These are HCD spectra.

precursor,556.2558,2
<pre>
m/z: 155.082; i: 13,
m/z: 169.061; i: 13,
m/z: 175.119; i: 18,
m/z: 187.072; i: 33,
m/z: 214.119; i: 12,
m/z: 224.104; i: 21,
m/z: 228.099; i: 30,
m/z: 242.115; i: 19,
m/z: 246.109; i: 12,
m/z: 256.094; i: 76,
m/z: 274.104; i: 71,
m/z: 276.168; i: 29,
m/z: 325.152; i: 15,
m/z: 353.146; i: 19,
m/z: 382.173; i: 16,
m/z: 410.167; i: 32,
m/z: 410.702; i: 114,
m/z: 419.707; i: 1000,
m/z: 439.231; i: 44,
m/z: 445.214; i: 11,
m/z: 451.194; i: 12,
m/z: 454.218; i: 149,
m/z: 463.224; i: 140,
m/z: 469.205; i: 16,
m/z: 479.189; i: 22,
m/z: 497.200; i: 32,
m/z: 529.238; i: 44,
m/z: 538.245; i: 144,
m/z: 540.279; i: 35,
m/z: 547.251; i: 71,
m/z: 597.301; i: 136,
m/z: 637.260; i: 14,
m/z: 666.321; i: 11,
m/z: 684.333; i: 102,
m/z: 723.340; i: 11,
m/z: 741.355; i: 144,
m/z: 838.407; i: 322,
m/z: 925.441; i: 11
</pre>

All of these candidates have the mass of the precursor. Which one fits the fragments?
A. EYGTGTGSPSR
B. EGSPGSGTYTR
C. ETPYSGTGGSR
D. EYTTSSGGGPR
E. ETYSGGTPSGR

Answer: B
Matched ions (b and y): 1 for A, 13 for B, 1 for C, 1 for D and 1 for E.

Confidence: 99%
Labelled peaks: y8++ at 419.707, y8+ at 838.407, y9-H2O++ at 454.218, y7+ at 741.355, y9++ at 463.224, y5+ at 597.301, y8-H2O++ at 410.702, y6+ at 684.333, b3-H2O+ at 256.094, b3+ at 274.104, precursor-H2O++ at 547.251, y3+ at 439.231, y4+ at 540.279, b2+ at 187.072, b6-H2O+ at 497.200, b5-H2O+ at 410.167, y2+ at 276.168, int(GSP-H2O) at 224.104, b4-H2O+ at 353.146, int(GSP) at 242.115, y1+ at 175.119, b2-H2O+ at 169.061, int(PG) at 155.082, a3+ at 246.109, y6-H2O+ at 666.321, y9+ at 925.441, y7-H2O+ at 723.340